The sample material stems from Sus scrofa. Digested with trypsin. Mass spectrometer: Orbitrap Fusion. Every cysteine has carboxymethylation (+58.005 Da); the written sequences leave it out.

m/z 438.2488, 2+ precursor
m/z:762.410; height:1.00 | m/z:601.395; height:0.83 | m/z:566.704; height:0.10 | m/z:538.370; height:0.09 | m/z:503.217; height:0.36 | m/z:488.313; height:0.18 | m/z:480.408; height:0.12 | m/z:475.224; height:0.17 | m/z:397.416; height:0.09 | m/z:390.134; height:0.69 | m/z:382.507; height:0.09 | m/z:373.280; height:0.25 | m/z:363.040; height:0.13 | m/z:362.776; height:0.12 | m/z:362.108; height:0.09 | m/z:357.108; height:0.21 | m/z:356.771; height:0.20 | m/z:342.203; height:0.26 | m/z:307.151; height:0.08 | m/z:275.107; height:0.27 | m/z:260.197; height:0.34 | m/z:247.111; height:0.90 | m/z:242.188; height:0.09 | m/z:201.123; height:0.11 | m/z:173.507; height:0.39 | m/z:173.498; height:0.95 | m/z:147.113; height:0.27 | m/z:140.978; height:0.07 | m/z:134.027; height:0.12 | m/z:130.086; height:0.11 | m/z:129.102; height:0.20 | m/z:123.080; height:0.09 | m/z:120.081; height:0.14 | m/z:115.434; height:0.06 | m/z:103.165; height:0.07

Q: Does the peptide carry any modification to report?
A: No.

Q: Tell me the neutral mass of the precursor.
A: 874.483 Da. Working: subtract the proton mass 1.00728 from the m/z, then multiply by 2.

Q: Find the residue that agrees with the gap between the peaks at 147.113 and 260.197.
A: Between the peaks lies a gap of 113.084, matching leucine or isoleucine (L/I), for which the residue mass is 113.084.

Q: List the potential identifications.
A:
#1 ICLDILK | 0.98

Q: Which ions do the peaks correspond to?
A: 762.410 [y6], 247.111 [a2], 601.395 [y5], 390.134 [internal-CLD], 503.217 [b4], 260.197 [y2], 275.107 [b2], 147.113 [y1], 342.203 [internal-LDI], 373.280 [y3], 129.102 [y1-18], 488.313 [y4], 475.224 [a4], 130.086 [y1-17], 242.188 [y2-18]